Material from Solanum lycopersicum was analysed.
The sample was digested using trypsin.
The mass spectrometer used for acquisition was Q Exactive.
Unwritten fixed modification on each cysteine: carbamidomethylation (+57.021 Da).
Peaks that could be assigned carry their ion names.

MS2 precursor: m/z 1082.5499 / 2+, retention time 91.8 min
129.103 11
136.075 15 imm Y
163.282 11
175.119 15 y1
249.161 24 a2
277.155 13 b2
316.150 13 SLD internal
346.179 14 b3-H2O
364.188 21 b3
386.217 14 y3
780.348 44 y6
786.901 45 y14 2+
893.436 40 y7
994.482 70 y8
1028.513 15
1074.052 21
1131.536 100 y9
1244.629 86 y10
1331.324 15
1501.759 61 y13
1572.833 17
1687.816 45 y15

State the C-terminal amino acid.
Arginine (R)

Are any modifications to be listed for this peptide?
No modifications to list.

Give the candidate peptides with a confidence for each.
LYSLDAGSIIHTLCFSPNR, very strong

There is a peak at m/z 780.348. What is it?
The peak at m/z 780.348 is the ion y6, which here means the last 6 residues (CFSPNR), charge 1+.